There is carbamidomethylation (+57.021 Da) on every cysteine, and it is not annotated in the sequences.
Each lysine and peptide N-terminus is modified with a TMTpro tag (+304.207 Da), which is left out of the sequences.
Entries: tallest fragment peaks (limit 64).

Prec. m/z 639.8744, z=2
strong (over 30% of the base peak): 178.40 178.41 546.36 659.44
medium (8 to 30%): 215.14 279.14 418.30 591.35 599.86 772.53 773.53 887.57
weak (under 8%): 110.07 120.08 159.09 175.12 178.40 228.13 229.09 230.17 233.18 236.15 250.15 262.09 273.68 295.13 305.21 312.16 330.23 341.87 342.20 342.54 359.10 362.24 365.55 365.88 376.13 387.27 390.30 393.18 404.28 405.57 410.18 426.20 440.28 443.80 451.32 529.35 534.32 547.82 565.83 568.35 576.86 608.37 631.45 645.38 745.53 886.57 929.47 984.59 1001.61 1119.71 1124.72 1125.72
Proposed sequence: IQLINNM(+15.99)L (secure)
Modified residues: oxidation on M7; Chemical formula: C50[13C]7H100N12[15N]2O16S; Monoisotopic mass: 1277.7338 Da; Protein's organism: Homo sapiens; Observed mass: 1277.734 Da; Peptide ends: one end was not made by the enzyme; Order not fixed by the main ion series: M7-L8
Annotation: 659.44 b3, 546.36 b2, 418.30 b1, 772.53 b4, 215.14 y2-CH4SO, 279.14 y2, 631.45 a3, 886.57 b5, 305.21 tag ion, 376.13 internal-NNM(+15.99), 390.30 a1, 393.18 y3

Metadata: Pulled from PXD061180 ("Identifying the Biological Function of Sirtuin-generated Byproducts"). Taxonomy: Homo sapiens. Recorded for this sample: strain: HCT116; material: cell lysate; extract: soluble fraction after 48-58 °C heat gradient; multiplexed treatments: water control, O-acetyl-ADP-ribose, ADP-ribose, nicotinamide, NAD, AMP (1 mM each). The proteins were cleaved with trypsin. Precursors were fragmented using HCD; instrument: Orbitrap Fusion Lumos.